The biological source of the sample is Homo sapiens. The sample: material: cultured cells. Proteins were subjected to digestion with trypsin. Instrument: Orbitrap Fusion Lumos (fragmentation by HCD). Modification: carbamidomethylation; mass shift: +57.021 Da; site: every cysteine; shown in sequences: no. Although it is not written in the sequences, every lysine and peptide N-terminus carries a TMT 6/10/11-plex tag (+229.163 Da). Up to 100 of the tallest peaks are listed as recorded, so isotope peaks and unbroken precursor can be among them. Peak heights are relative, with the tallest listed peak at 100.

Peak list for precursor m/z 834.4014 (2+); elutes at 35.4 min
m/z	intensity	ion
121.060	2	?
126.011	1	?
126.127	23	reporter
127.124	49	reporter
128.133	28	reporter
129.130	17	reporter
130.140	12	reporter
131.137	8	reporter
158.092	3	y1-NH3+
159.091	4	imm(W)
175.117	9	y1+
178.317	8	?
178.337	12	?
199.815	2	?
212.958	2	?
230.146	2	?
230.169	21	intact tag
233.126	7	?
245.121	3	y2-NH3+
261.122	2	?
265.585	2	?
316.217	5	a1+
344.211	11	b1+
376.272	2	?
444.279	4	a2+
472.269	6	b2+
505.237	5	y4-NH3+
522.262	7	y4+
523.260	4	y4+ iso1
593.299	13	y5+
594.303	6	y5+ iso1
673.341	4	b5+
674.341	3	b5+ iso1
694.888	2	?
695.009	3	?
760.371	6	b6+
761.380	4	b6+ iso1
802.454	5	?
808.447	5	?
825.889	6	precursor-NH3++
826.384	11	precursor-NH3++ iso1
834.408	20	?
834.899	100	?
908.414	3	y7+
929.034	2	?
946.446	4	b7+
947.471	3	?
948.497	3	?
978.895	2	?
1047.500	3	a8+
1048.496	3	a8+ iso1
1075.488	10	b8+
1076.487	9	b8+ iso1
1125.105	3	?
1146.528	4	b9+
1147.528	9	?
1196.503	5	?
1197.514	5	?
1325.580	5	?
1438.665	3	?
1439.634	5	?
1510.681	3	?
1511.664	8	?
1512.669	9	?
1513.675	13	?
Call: NQGGSSWEAPYSR (confident)
PTMs: only the fixed ones; Monoisotopic mass: 1666.7902 Da; Share of listed intensity explained: 54%; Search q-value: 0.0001; From protein: DBIRD complex subunit ZNF326 (ZNF326, Q5BKZ1); Position in protein: 126-138; Precursor neutral mass: 1666.788 Da; Order taken from the database: G3-S5, P10-S12